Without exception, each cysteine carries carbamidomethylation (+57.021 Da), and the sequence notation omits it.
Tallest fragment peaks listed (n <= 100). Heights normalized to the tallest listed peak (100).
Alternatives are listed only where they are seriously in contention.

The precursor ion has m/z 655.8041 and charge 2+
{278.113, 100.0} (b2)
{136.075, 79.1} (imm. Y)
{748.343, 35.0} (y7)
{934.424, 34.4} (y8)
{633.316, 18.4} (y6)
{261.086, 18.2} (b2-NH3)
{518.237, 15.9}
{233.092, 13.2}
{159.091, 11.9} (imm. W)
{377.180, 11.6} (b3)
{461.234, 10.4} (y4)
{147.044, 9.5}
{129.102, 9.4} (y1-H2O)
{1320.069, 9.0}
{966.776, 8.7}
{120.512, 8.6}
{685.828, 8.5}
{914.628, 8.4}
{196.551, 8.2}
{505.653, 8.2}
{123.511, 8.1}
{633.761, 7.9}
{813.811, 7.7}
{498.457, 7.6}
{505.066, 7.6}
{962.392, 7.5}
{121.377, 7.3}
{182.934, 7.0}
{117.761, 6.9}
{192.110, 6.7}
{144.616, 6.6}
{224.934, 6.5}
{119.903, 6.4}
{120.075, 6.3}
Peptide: YNVWDTAGQEK (confidence 0.99)
Modified residues: none
Formula: C58H83N15O20
Calculated mass: 1309.5939 Da
Error: -0.2 ppm
Bond coverage: 5 of 10
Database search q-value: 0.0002
Protein: GTP-binding nuclear protein Ran (RAN, A0A671V8D0)
Species: Sparus aurata
Observed mass: 1309.594 Da
Order taken from the database: Y1-N2, T6-A7, G8-K11

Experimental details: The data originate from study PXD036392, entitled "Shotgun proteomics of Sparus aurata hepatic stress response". This sample is of Sparus aurata origin. The enzyme used for digestion was trypsin. The measurements were made on Q Exactive.